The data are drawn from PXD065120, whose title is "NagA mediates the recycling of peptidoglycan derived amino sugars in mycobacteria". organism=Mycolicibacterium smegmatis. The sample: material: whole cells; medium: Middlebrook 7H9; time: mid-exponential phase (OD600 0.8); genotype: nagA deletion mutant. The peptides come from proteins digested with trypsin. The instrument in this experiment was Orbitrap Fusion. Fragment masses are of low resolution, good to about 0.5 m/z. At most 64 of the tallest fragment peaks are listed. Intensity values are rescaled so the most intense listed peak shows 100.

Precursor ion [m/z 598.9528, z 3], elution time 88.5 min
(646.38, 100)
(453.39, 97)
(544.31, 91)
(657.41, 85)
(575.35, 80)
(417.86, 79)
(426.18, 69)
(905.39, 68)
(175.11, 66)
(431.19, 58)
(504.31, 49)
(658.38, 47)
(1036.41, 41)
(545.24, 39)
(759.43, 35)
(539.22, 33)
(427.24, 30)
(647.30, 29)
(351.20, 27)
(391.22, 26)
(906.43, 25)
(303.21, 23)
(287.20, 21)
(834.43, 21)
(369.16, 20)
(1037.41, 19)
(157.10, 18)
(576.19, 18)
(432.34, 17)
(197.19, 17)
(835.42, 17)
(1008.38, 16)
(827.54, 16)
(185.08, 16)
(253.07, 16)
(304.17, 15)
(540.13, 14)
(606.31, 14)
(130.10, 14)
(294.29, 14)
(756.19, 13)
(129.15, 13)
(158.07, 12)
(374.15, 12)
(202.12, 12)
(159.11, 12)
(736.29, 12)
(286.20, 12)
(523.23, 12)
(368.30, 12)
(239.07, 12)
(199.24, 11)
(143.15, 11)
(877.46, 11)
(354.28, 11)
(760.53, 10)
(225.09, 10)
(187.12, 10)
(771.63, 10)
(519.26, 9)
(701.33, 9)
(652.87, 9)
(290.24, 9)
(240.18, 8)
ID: DHTHDLDAMLAAITDR - 99%
Modifications: none
Precursor error: -0.0 ppm
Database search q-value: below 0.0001
Peak labels: y1 at 175.11, y2 at 290.24, y3 at 391.22, y4 at 504.31, y5 at 575.35, y6 at 646.38, y7 at 759.43, y10++ at 539.22, y12++ at 652.87, b2 at 253.07, b3 at 354.28, b5 at 606.31, b7 at 834.43, b7++ at 417.86, b8 at 905.39, b8++ at 453.39, b9 at 1036.41, b12+++ at 431.19, y1-H2O at 157.10, y3-NH3 at 374.15, b6-H2O at 701.33, a2 at 225.09, y5 iso1 at 576.19, y6 iso1 at 647.30, y7 iso1 at 760.53, b8 iso1 at 906.43, b9 iso1 at 1037.41